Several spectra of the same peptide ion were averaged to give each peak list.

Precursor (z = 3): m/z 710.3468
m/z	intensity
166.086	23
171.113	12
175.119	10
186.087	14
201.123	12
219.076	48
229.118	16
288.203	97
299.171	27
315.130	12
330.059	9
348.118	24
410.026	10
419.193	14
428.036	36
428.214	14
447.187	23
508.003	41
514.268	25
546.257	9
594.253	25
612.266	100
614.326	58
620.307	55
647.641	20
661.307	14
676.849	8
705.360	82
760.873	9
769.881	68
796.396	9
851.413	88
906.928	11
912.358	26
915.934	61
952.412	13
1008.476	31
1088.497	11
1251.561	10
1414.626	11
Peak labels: b2 171.11 | y1 175.12 | GQ internal 186.09 | DL-CO internal 201.12 | DL internal 229.12 | y2 288.20 | b3 299.17 | GQE internal 315.13 | b4 428.21 | y9^2 514.27 | y5 614.33 | y11^2 620.31 | y12^2 676.85 | y13^2 705.36 | y14-H2O^2 760.87 | y14^2 769.88 | y15^2 851.41 | y16-H2O^2 906.93 | y16^2 915.93 | y18^2 1008.48
Best match: LGQEYEGLPDAARDPNDLR
Confidence: confident
Modified residues: none; Chemical formula: C90H141N27O33; Bond coverage: 12 of 18

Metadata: The sample was prepared from Escherichia coli. The experiment used HCD for fragmentation.